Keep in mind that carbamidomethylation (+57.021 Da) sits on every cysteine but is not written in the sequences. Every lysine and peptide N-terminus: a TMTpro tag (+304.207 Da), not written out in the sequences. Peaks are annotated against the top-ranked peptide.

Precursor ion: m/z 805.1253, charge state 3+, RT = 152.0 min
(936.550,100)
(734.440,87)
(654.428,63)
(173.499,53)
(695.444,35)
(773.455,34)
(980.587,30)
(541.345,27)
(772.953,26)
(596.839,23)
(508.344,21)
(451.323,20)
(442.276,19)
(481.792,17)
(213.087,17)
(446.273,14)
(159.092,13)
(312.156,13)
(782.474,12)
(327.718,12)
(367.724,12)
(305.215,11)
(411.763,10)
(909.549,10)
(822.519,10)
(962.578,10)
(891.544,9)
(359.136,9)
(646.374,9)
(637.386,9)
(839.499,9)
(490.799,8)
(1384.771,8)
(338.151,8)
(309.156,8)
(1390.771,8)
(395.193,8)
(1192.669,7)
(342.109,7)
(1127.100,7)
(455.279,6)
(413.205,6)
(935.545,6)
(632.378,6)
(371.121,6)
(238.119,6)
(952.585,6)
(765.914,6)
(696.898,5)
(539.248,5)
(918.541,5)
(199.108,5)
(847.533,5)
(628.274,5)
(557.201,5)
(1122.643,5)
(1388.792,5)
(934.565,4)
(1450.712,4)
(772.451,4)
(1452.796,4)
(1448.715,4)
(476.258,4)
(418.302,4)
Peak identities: 451.323: y1, 508.344: y2, 637.386: y3, 734.440: y4, 367.724: y4^2, 847.533: y5, 934.565: y6, 1122.643: y8, 442.276: b1, 541.345: b2, 654.428: b3, 327.718: b3^2, 822.519: b5, 411.763: b5^2, 909.549: b6, 455.279: b6^2, 980.587: b7, 490.799: b7^2, 1192.669: b9, 596.839: b9^2, 646.374: b10^2, 696.898: b11^2, 891.544: b6-H2O, 446.273: b6-H2O^2, 962.578: b7-H2O, 481.792: b7-H2O^2, 213.087: PD internal, 312.156: PDV internal, 413.205: PDVT internal, 539.248: PASAPD internal, 305.215: intact tag
Rank 1: HVLPASAPDVTSSLPEGK (near certain)
Molecular formula: C95[13C]14H179N23[15N]4O33
Monoisotopic mass: 2412.3510 Da
Bond coverage: 15 of 17
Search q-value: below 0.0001
Precursor neutral mass: 2412.354 Da

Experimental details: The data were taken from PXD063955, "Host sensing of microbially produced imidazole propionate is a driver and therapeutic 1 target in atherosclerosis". The specimen is from Mus musculus. The digest was prepared with trypsin. Instrument = Orbitrap Fusion; fragmentation = HCD.